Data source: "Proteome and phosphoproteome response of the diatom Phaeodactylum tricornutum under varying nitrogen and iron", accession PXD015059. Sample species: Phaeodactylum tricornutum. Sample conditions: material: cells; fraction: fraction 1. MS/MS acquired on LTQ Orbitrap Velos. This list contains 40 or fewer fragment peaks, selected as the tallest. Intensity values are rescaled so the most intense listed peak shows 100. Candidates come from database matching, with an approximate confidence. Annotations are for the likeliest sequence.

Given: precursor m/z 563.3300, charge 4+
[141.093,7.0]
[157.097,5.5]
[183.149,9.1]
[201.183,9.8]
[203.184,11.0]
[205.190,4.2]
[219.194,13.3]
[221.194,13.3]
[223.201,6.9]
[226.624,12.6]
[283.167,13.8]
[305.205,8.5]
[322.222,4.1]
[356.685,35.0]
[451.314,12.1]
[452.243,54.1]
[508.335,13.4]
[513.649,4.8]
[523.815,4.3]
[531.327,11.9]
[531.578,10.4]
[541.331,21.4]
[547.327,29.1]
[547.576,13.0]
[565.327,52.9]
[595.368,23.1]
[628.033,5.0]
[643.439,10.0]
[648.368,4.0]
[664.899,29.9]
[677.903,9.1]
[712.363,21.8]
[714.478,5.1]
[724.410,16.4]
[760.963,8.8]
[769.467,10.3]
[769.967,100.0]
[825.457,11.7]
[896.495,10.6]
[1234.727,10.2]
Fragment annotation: {"451.314": "y1", "508.335": "y2", "595.368": "y3", "724.410": "y4", "825.457": "y5", "896.495": "y6", "664.899": "y7(2+)", "769.967": "y9(2+)", "513.649": "y9(3+)", "452.243": "b1", "565.327": "b2", "712.363": "b3", "677.903": "b6(2+)", "760.963": "y9-H2O(2+)", "648.368": "b3-CH4SO", "547.327": "prec-CH4SO(4+)", "643.439": "internal-PLK(itraq8)", "714.478": "internal-PLK(itraq8)A", "547.576": "prec-CH4SO(4+) iso1"}
Matches: {"(itraq8)-M(ox)IM(ox)PLK(itraq8)ATESGK(itraq8)": "confident"}
PTMs: an iTRAQ 8-plex tag on the N-terminus, oxidation on M1, oxidation on M3, an iTRAQ 8-plex tag on K6 and an iTRAQ 8-plex tag on K12
Molecular formula: C77[13C]21H172N23[15N]3O28S2
Monoisotopic mass: 2249.2891 Da
Error: +0.8 ppm
Explained intensity: 65%
Cleavages seen: 10 of 11
Residues whose order the peaks leave open: P4-L5